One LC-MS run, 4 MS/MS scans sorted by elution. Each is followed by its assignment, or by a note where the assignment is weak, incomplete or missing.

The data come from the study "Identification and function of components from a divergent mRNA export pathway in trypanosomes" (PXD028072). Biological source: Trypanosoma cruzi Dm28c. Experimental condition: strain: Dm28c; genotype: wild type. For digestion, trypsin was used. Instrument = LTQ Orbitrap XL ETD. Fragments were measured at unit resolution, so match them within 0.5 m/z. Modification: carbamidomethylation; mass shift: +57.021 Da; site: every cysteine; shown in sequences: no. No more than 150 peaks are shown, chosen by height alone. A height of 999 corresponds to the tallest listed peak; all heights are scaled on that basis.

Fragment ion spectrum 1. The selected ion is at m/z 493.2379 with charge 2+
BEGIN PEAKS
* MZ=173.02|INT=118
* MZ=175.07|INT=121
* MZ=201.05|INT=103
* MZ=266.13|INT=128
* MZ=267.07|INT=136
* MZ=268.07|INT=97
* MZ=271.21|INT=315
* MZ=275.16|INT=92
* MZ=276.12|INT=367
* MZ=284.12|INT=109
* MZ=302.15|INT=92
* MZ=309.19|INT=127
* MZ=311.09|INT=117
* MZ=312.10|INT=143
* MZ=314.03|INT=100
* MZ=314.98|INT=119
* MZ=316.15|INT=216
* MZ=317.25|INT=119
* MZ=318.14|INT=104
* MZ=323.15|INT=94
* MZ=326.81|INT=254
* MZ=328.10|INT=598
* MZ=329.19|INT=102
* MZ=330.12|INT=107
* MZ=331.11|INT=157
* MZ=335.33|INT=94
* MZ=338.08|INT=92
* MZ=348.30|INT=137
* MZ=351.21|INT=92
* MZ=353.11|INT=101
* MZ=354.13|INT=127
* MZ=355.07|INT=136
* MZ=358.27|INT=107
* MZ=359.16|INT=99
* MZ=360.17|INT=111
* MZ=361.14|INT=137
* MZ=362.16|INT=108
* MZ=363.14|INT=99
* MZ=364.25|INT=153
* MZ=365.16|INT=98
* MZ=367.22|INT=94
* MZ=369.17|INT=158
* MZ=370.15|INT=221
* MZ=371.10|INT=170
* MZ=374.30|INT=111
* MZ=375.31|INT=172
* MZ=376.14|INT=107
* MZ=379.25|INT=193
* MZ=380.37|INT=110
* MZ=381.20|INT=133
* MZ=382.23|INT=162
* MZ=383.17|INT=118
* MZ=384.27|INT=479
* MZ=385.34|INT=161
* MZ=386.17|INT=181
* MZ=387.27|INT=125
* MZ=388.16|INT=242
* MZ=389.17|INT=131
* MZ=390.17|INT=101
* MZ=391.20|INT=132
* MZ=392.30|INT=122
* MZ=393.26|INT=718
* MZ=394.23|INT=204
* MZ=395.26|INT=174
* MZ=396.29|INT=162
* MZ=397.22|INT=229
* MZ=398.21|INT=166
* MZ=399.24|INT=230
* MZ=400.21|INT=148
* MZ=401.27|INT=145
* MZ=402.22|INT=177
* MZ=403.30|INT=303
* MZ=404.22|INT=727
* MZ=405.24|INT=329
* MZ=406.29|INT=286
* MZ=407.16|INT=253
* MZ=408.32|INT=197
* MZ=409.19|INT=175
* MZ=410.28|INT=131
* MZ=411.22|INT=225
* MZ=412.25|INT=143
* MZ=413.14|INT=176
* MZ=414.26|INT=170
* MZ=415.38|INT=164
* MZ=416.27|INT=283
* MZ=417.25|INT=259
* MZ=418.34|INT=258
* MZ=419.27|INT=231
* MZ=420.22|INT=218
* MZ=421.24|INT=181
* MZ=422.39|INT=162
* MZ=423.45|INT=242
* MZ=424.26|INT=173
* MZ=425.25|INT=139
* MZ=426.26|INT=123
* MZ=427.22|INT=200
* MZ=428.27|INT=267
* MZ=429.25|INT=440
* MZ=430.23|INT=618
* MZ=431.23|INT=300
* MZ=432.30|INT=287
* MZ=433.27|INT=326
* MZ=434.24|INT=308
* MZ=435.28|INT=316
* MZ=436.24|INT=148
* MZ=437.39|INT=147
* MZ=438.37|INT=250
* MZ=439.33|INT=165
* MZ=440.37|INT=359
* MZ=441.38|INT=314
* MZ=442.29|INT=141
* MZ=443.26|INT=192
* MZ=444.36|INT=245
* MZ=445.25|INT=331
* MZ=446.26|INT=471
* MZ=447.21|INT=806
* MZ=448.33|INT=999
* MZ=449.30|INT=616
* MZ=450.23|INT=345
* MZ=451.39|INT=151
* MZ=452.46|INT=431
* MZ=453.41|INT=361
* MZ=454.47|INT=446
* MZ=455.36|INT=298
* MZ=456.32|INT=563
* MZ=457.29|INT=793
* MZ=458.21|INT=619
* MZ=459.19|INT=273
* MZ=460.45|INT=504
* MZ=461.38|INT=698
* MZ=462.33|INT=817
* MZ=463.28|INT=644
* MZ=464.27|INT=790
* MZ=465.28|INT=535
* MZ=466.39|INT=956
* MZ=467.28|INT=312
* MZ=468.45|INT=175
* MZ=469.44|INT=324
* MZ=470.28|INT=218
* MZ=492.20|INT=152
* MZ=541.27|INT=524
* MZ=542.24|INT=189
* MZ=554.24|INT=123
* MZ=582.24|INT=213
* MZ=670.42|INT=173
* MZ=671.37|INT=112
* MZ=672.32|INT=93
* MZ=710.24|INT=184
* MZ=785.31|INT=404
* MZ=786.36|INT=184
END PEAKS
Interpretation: AEDEHKTR (0.90)
Formula: C39H64N14O16 | Monoisotopic mass: 984.4625 Da | Precursor error: -1.2 ppm
Labelled peaks: 175.07 = y1 | 276.12 = y2 | 404.22 = y3 | 541.27 = y4 | 271.21 = y4²⁺ | 670.42 = y5 | 785.31 = y6 | 393.26 = y6²⁺ | 201.05 = b2 | 316.15 = b3 | 445.25 = b4 | 582.24 = b5 | 710.24 = b6 | 173.02 = a2 | 542.24 = y4 M+1 | 786.36 = y6 M+1

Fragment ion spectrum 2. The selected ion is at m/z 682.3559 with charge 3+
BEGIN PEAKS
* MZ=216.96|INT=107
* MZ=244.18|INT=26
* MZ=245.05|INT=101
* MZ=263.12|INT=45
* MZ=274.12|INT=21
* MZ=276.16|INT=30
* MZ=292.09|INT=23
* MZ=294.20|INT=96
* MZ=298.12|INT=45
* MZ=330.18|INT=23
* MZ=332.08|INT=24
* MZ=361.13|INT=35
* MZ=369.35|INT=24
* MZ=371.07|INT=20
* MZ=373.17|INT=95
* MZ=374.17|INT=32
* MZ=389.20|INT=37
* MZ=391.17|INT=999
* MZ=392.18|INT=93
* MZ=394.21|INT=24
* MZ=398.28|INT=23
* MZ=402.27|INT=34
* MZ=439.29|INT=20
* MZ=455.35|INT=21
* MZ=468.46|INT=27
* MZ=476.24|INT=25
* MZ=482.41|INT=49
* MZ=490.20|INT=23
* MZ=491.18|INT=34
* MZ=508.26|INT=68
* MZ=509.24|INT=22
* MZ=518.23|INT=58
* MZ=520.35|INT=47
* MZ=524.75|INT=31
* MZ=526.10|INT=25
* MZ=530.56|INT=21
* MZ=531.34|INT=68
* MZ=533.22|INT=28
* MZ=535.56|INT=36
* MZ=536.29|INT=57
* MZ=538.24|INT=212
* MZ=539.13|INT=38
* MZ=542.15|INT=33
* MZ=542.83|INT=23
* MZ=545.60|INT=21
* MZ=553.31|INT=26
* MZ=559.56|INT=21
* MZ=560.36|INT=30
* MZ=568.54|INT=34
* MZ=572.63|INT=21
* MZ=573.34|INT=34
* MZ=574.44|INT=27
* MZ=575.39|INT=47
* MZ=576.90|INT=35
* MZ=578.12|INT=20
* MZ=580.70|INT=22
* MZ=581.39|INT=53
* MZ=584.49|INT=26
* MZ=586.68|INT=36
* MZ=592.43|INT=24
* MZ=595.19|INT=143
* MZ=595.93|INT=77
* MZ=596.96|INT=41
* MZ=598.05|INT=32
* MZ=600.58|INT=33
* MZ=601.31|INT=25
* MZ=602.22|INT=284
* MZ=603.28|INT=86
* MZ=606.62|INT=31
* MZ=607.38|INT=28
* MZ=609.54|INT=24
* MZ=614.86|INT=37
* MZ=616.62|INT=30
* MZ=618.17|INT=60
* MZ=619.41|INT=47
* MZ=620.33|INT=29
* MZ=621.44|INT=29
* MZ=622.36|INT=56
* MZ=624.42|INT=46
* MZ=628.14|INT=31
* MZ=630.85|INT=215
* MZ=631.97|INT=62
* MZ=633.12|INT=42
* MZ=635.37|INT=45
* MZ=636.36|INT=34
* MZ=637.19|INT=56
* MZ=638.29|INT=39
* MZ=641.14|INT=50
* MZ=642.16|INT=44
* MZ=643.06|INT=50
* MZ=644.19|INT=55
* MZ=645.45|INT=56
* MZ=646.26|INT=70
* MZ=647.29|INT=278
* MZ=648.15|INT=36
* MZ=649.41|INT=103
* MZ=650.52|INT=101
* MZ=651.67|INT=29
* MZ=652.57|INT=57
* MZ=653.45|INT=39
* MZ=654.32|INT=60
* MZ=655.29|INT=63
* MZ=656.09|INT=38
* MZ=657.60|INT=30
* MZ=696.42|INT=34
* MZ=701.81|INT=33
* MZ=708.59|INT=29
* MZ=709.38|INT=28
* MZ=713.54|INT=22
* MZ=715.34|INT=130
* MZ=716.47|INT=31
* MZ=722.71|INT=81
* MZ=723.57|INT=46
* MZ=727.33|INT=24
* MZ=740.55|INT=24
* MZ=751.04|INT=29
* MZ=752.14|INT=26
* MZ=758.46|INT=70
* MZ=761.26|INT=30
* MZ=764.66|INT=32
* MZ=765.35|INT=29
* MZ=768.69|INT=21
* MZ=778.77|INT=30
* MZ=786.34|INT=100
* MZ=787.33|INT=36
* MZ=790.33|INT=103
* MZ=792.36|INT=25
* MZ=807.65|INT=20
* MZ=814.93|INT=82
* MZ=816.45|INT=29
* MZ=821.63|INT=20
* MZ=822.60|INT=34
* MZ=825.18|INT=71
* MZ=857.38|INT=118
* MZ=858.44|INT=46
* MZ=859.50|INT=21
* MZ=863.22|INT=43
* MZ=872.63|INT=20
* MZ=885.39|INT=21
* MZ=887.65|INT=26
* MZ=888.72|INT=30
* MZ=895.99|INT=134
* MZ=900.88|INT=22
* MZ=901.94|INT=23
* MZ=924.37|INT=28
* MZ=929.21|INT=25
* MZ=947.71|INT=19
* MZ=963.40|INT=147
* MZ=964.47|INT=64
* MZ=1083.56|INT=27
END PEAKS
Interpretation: no peptide assigned

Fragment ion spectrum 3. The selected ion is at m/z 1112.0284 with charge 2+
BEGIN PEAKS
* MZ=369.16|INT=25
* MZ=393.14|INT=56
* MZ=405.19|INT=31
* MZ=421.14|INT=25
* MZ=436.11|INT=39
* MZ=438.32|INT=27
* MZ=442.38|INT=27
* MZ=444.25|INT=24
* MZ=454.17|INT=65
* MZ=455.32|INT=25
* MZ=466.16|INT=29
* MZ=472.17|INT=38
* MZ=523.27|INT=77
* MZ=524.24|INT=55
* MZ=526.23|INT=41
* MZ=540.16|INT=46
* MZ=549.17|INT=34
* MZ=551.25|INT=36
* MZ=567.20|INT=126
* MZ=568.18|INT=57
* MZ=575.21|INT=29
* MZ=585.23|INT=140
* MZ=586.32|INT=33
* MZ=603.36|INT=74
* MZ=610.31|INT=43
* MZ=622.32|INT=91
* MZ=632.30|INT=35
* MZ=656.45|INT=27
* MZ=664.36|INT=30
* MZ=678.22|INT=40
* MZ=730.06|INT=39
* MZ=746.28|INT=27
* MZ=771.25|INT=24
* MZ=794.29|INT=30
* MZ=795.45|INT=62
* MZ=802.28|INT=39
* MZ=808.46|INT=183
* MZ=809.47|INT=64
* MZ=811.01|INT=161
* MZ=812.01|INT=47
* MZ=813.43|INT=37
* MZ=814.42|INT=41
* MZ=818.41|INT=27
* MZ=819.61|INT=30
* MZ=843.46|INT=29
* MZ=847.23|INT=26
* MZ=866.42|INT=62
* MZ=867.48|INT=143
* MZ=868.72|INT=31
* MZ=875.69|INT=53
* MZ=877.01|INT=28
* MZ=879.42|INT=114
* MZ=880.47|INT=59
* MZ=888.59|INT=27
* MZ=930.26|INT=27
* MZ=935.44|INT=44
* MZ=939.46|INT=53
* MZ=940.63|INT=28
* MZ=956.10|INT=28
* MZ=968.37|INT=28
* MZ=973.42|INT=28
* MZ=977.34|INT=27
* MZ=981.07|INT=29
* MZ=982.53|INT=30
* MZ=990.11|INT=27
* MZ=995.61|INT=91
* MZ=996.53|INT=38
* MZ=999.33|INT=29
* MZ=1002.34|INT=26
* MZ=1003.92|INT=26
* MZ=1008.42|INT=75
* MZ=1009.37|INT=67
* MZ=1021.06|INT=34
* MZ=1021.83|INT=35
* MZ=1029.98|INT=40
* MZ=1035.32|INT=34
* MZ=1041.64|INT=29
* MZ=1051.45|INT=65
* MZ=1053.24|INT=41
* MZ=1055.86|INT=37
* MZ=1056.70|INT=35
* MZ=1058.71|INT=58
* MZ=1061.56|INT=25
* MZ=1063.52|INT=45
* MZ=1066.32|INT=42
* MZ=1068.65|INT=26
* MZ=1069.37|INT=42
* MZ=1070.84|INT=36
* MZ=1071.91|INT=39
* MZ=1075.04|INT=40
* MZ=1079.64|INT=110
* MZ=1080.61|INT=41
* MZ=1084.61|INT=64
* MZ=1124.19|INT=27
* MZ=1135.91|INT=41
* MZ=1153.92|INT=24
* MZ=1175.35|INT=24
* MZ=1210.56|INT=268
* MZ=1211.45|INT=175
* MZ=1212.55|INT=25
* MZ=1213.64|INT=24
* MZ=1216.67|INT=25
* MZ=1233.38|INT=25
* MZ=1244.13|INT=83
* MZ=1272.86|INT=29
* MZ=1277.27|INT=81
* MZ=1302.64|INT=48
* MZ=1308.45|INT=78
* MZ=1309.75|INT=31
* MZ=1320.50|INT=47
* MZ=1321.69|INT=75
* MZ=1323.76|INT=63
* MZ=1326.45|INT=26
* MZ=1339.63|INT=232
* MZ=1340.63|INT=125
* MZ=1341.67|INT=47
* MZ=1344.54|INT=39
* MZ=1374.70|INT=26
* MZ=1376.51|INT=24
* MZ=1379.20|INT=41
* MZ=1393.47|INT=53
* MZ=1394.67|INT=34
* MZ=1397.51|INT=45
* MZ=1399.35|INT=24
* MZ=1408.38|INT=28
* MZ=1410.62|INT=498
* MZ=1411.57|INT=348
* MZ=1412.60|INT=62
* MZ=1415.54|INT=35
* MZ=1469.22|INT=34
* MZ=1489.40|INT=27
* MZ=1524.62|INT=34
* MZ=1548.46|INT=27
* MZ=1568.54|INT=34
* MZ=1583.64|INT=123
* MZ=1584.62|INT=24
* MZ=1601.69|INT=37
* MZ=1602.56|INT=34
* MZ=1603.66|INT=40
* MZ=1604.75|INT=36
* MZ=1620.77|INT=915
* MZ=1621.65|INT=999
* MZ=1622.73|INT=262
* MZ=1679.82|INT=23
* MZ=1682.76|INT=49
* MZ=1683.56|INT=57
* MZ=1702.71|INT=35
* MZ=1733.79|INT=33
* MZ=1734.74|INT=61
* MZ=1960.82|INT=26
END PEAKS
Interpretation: ESEGSLPIAEDSEAWVNYVK (0.99)
Formula: C98H147N23O36 | Monoisotopic mass: 2222.0379 Da | Precursor error: +2.0 ppm | Protein match: AAA+ ATPase domain-containing protein (TCDM_04102, V5DIG4)
Labelled peaks: 523.27 = y4 | 622.32 = y5 | 808.46 = y6 | 879.42 = y7 | 1008.42 = y8 | 1210.56 = y10 | 1339.63 = y11 | 1410.62 = y12 | 1620.77 = y14 | 811.01 = y14²⁺ | 1733.79 = y15 | 867.48 = y15²⁺ | 603.36 = b6 | 813.43 = b8 | 1344.54 = b13 | 1415.54 = b14 | 1601.69 = b15 | 472.17 = b5-H2O | 585.23 = b6-H2O | 795.45 = b8-H2O | 866.42 = b9-H2O | 1397.51 = b14-H2O | 1583.64 = b15-H2O | 1682.76 = b16-H2O | 1960.82 = b18-NH3 | 575.21 = a6 | 586.32 = b6-H2O M+1 | 809.47 = y6 M+1 | 880.47 = y7 M+1 | 1211.45 = y10 M+1 | 1340.63 = y11 M+1 | 1411.57 = y12 M+1 | 1584.62 = b15-H2O M+1 | 1602.56 = b15 M+1 | 1621.65 = y14 M+1

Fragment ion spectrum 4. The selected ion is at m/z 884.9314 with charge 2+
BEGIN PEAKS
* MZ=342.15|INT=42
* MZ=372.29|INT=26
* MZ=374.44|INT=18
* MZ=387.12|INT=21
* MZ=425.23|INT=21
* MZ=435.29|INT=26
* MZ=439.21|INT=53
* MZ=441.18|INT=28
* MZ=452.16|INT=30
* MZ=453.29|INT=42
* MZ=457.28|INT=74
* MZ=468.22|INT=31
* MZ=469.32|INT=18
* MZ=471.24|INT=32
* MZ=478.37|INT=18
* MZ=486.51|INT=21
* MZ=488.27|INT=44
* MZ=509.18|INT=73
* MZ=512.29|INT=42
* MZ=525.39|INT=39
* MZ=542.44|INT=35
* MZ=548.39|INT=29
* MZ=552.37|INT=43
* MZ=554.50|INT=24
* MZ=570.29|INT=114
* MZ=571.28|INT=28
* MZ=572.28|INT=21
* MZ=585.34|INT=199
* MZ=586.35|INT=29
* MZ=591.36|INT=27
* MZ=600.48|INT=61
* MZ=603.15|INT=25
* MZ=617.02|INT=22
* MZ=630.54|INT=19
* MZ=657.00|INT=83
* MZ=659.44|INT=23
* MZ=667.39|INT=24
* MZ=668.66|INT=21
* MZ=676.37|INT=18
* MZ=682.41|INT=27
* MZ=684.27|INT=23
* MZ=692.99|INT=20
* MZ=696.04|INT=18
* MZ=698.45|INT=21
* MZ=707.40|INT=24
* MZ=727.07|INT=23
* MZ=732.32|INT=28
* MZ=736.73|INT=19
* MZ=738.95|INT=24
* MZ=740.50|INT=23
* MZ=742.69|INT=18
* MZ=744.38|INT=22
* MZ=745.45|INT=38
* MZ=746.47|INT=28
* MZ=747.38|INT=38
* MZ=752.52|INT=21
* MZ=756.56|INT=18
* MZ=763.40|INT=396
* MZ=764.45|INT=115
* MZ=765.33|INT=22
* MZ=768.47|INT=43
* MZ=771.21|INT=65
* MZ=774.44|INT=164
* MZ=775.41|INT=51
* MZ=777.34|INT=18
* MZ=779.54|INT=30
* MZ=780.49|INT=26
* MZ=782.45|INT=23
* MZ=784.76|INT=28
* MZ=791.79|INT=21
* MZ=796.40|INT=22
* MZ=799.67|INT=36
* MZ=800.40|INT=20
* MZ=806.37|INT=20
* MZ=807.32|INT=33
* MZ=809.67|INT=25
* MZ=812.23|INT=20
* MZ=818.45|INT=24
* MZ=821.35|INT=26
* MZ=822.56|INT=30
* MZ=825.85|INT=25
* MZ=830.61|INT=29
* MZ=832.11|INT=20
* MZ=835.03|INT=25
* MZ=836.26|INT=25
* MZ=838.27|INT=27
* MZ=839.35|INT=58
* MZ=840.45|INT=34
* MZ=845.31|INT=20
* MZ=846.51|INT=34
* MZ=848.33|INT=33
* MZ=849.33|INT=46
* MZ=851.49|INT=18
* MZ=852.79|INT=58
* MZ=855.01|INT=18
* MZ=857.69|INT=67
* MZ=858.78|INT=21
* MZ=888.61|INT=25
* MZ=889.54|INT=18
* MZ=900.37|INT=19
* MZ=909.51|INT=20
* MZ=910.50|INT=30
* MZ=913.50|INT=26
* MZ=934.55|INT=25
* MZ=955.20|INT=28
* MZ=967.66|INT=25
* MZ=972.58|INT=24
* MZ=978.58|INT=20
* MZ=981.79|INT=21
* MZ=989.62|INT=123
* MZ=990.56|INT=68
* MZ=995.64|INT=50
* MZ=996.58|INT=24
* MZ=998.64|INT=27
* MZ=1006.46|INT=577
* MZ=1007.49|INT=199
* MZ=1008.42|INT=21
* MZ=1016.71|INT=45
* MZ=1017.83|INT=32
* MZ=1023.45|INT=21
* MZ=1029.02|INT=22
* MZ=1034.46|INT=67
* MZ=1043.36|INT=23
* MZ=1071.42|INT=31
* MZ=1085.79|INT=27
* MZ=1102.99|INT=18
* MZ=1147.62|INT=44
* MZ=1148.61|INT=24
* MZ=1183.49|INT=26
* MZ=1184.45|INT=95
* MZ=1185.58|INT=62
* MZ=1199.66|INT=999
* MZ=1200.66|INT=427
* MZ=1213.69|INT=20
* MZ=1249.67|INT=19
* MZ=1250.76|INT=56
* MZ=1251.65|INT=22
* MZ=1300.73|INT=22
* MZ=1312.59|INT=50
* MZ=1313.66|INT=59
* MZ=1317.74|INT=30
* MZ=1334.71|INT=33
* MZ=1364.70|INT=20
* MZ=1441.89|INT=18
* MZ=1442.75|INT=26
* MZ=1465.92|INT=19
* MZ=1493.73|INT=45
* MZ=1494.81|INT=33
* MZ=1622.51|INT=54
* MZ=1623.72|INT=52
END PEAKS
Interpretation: unknown